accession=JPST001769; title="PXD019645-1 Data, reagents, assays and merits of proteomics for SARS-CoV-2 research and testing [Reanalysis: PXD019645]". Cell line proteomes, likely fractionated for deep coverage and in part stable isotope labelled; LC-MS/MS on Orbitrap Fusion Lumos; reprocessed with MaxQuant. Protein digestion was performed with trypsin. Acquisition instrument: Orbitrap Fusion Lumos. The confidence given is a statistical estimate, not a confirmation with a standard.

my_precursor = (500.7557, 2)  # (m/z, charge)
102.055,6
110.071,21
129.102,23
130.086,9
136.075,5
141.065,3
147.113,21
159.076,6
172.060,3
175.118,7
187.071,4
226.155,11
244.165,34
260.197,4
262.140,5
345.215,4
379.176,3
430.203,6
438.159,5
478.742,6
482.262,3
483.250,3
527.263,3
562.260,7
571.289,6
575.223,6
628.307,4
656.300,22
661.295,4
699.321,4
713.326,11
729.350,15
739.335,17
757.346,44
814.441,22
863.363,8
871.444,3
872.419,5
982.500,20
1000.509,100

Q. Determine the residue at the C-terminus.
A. Lysine, i.e. K.

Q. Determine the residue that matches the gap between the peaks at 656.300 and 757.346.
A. The separation is 101.046, consistent with threonine (T) at residue mass 101.048.

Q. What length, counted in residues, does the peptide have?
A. Number of residues: 9.

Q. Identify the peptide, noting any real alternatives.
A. GESRPETPK
Chance of being right: 99%

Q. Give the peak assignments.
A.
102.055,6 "imm. E"
110.071,21 "unknown"
129.102,23 "y1-H2O"
130.086,9 "y1-NH3"
136.075,5 "unknown"
141.065,3 "unknown"
147.113,21 "y1"
159.076,6 "a2"
172.060,3 "unknown"
175.118,7 "unknown"
187.071,4 "b2"
226.155,11 "y2-H2O"
244.165,34 "y2"
260.197,4 "unknown"
262.140,5 "unknown"
345.215,4 "y3"
379.176,3 "b7++"
430.203,6 "b4"
438.159,5 "unknown"
478.742,6 "unknown"
482.262,3 "unknown"
483.250,3 "unknown"
527.263,3 "unknown"
562.260,7 "unknown"
571.289,6 "unknown"
575.223,6 "unknown"
628.307,4 "a6"
656.300,22 "b6"
661.295,4 "unknown"
699.321,4 "unknown"
713.326,11 "unknown"
729.350,15 "a7"
739.335,17 "b7-H2O"
757.346,44 "b7"
814.441,22 "y7"
863.363,8 "unknown"
871.444,3 "unknown"
872.419,5 "unknown"
982.500,20 "unknown"
1000.509,100 "p"

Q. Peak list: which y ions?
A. y1, y2, y3 and y7.

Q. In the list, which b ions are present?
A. b2, b4, b6 and b7.